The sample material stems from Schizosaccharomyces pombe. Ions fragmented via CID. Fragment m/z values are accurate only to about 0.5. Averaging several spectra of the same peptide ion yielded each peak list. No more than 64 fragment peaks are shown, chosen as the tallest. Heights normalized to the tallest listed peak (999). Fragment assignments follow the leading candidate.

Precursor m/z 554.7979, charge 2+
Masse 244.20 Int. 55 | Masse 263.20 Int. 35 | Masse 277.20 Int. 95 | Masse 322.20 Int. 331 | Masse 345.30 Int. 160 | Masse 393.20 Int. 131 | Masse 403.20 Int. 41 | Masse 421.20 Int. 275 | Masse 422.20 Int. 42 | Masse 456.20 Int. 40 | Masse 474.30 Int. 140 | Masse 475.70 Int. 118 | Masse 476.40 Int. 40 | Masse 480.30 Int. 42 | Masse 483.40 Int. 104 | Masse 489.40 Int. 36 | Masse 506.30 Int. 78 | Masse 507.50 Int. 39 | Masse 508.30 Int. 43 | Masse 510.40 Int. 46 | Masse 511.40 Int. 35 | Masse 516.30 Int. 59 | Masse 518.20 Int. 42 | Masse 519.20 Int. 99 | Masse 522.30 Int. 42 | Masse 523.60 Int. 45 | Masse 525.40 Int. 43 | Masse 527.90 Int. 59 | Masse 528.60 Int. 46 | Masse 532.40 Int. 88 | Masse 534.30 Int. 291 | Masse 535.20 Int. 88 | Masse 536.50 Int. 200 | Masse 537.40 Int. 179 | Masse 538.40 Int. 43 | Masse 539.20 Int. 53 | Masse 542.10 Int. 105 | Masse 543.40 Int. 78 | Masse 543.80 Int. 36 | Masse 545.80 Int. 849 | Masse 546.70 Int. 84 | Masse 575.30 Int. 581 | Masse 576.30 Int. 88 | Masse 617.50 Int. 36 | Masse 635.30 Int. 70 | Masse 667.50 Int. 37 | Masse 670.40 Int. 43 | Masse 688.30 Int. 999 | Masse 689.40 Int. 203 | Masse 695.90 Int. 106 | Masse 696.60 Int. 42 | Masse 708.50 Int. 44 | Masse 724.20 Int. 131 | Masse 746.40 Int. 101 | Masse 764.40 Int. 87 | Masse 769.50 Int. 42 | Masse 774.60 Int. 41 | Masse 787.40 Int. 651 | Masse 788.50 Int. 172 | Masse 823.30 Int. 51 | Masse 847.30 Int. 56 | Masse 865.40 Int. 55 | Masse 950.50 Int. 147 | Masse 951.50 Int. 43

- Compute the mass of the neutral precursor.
  Neutral mass: 1107.581 Da; formula: (m/z − 1.00728) × 2.

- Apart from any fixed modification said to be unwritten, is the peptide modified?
  No modifications to list.

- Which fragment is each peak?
  244.20 -> y2, 345.30 -> y3, 474.30 -> y4, 575.30 -> y5, 688.30 -> y6, 787.40 -> y7, 950.50 -> y8, 475.70 -> y8++, 322.20 -> b3, 421.20 -> b4, 534.30 -> b5, 635.30 -> b6, 764.40 -> b7, 865.40 -> b8, 456.20 -> y4-H2O, 670.40 -> y6-H2O, 769.50 -> y7-H2O, 403.20 -> b4-H2O, 516.30 -> b5-H2O, 746.40 -> b7-H2O, 393.20 -> a4, 506.30 -> a5, 545.80 -> precursor-H2O++, 422.20 -> b4 iso1, 535.20 -> b5 iso1, 576.30 -> y5 iso1, 689.40 -> y6 iso1, 788.50 -> y7 iso1, 951.50 -> y8 iso1

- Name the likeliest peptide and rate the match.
  TGYVITETPK - 0.99

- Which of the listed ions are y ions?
  y2, y3, y4, y5, y6, y7 and y8.

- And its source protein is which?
  DNA-directed RNA polymerase I subunit rpa34 (rpa34, Q9USZ4), residues 138 to 147.

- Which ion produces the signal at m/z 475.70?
  Assignment for m/z 475.70: y8++, i.e. the last 8 residues (YVITETPK), charge 2+.

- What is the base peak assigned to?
  At m/z 688.30 the ion is y6, which denotes the last 6 residues (ITETPK), charge 1+.